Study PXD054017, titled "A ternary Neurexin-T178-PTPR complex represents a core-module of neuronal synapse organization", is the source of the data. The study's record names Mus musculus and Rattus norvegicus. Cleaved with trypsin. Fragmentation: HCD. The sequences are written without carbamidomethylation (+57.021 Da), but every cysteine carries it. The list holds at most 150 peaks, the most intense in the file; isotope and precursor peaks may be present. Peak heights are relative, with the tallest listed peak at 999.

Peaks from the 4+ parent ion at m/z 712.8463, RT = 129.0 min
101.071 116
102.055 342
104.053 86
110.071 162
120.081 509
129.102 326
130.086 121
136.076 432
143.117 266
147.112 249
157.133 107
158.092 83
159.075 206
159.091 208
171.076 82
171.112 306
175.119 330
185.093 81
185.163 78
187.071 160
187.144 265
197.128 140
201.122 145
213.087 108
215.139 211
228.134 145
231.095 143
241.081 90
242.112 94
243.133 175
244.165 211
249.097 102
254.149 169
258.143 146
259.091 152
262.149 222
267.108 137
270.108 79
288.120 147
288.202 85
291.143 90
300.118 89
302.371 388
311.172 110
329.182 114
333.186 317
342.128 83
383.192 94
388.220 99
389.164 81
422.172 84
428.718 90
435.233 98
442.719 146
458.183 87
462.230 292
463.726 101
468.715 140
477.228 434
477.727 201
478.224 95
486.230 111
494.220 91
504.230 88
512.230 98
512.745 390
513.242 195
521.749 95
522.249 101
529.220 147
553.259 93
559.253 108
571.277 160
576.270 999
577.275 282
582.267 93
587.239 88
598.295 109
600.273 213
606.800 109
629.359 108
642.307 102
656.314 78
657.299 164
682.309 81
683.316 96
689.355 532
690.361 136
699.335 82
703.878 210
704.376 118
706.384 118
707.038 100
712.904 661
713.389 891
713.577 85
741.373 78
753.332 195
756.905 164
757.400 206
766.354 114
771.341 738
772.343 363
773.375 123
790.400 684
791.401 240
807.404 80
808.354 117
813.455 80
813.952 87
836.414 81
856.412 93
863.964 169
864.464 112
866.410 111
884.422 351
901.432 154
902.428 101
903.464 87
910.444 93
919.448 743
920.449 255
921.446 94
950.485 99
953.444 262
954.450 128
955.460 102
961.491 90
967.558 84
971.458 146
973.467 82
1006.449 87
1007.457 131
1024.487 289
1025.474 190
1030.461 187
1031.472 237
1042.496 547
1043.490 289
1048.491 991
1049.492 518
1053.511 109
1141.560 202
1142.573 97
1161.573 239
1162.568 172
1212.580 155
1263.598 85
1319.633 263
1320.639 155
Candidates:
* EHGYLGNLSAVASTEGTIEETLNEASR: 99%
Modifications: none
Formula: C119H190N34O47
Share of listed intensity explained: 67%
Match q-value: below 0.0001
Observed mass: 2847.356 Da
Order taken from the database: E1-H2, G3-L5, S13-E15, G16-T17
Labelled peaks: 102.055 [a1]; 110.071 [imm H]; 136.076 [imm Y]; 143.117 [LG-CO internal]; 158.092 [y1-NH3]; 159.075 [SA internal]; 171.112 [LG internal]; 175.119 [y1]; 187.071 [EG internal]; 187.144 [TI-CO internal]; 197.128 [TI-H2O internal]; 201.122 [LS internal]; 213.087 [TE-H2O internal]; 215.139 [TI internal]; 228.134 [NL internal]; 231.095 [TE internal]; 241.081 [EE-H2O internal]; 243.133 [IE internal]; 249.097 [b2-H2O]; 258.143 [SAV internal]; 259.091 [EE internal]; 262.149 [y2]; 267.108 [b2]; 270.108 [TEG-H2O internal]; 288.120 [TEG internal]; 311.172 [TLN-H2O internal]; 329.182 [TLN internal]; 333.186 [y3]; 389.164 [ASTE internal]; 442.719 [b8 2+]; 462.230 [y4]; 477.228 [b9-H2O 2+]; 477.727 [b9-H2O 2+ isotope]; 478.224 [b9-H2O 2+ 2nd isotope]; 486.230 [b9 2+]; 512.745 [b10-H2O 2+]; 513.242 [b10-H2O 2+ isotope]; 521.749 [b10 2+]; 522.249 [b10 2+ isotope]; 559.253 [y5-NH3]; 571.277 [b11 2+]; 576.270 [y5]; 577.275 [y5 isotope]; 582.267 [b5-H2O]; 598.295 [b12-NH3 2+]; 600.273 [b5]; 606.800 [b12 2+]; 657.299 [b6]; 689.355 [y6]; 690.361 [y6 isotope]; 753.332 [b7-H2O]; 766.354 [y14-H2O 2+]; 771.341 [b7]; 772.343 [b7 isotope]; 773.375 [y7-NH3]; 790.400 [y7]; 791.401 [y7 isotope]; 866.410 [b8-H2O]; 884.422 [b8]; 901.432 [y8-H2O]; 902.428 [y8-H2O isotope]; 919.448 [y8]; 920.449 [y8 isotope]; 921.446 [y8 2nd isotope]; 953.444 [b9-H2O]; 954.450 [b9-H2O isotope]; 955.460 [b9-H2O 2nd isotope]; 971.458 [b9]; 1024.487 [b10-H2O]; 1025.474 [b10-NH3]; 1030.461 [y9-H2O]; 1031.472 [y9-NH3]; 1042.496 [b10]; 1043.490 [b10 isotope]; 1048.491 [y9]; 1049.492 [y9 isotope]; 1141.560 [b11]; 1142.573 [b11 isotope]; 1161.573 [y10]; 1162.568 [y10 isotope]; 1212.580 [b12]; 1319.633 [y12]; 1320.639 [y12 isotope]